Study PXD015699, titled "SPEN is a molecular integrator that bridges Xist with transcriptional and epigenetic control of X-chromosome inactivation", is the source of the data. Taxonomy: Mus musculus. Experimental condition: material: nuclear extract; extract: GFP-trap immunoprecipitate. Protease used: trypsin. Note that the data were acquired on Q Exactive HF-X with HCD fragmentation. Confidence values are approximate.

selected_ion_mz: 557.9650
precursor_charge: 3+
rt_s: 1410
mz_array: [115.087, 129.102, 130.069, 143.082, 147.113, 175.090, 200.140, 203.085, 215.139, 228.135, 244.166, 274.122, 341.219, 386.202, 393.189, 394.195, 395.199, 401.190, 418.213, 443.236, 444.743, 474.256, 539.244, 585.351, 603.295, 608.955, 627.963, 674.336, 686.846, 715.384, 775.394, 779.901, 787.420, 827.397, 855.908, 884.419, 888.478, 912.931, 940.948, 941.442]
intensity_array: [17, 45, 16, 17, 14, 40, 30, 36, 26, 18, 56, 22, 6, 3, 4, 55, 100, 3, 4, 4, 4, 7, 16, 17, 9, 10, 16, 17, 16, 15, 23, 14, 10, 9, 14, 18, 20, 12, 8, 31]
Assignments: 147.113 y1, 244.166 y2, 474.256 y4, 603.295 y5, 674.336 y6, 787.420 y7, 715.384 y12^2, 779.901 y13^2, 443.236 b7^2, 129.102 y1-H2O, 215.139 a2, 386.202 internal EKQ
Best candidate: IEEKQKELAETEPK, confident, 99%
PTMs: none; Chemical formula: C72H122N18O27; Monoisotopic mass: 1670.8727 Da; Error: +0.3 ppm; Explained intensity: 27%; From protein: Structural maintenance of chromosomes protein 3 (Smc3, Q9CW03); Residues: 337-350; Protein's organism: Mus musculus; Neutral mass: 1670.873 Da; Residues the ladder does not order: E3-E7, T11-E12